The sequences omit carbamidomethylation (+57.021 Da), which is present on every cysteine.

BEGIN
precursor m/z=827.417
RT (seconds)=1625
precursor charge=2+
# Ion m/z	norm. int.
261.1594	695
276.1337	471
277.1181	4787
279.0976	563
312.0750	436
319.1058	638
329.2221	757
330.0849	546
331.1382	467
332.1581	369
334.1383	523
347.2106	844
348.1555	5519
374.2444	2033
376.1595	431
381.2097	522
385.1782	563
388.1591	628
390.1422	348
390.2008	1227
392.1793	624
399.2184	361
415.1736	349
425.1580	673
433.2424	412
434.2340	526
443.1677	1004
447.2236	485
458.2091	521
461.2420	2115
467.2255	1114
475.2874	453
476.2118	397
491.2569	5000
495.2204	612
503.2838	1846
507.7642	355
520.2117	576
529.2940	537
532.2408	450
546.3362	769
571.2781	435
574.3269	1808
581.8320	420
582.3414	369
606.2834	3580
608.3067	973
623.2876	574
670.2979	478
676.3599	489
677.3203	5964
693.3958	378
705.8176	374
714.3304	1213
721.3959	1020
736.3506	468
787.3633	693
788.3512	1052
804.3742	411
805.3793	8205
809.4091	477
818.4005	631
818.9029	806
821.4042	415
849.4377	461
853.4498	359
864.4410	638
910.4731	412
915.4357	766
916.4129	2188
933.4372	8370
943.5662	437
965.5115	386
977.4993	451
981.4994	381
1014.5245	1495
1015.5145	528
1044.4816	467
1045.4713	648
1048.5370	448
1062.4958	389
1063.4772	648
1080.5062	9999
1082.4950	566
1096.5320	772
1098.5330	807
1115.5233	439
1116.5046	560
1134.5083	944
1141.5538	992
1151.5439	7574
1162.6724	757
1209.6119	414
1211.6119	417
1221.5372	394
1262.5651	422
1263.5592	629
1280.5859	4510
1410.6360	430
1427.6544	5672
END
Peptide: LIFEAFQQADGSTAR 50% / IIFEAFQQADGSTAR 50%
The I/L forms fit the peaks equally well.
Precursor neutral mass: 1652.819 Da
Peak labels (first sequence):
y4: 434.2340
y5: 491.2569
y6: 606.2834
y7: 677.3203
y8: 805.3793
y9: 933.4372
y9^2: 467.2255
y10: 1080.5062
y11: 1151.5439
y12: 1280.5859
y13: 1427.6544
y13^2: 714.3304
b3: 374.2444
b4: 503.2838
b5: 574.3269
b6: 721.3959
b8: 977.4993
b9: 1048.5370
y8-H2O: 787.3633
y8-NH3: 788.3512
y9-H2O: 915.4357
y9-NH3: 916.4129
y10-H2O: 1062.4958
y10-NH3: 1063.4772
y10-NH3^2: 532.2408
y11-NH3: 1134.5083
y12-H2O: 1262.5651
y12-NH3: 1263.5592
y13-NH3: 1410.6360
y13-NH3^2: 705.8176
a4: 475.2874
a6: 693.3958
parent-NH3^2: 818.9029
internal-IF: 261.1594
internal-FQ: 276.1337
internal-FE: 277.1181
internal-FEA: 348.1555
internal-IFE: 390.2008
internal-IFEA: 461.2420
internal-EAFQ: 476.2118
internal-FEAF: 495.2204

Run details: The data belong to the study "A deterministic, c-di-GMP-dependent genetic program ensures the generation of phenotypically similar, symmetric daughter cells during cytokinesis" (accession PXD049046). Sample source (organism): Myxococcus xanthus. The sample: material: cells; treatment: biotin 100 µM and cephalexin 35 µg/ml; time: 4 h; medium: 1% CTT liquid medium; extract: streptavidin enrichment of biotinylated proteins, on-bead tryptic digest. The sample was digested using trypsin. Measured on Orbitrap Exploris 480 (HCD).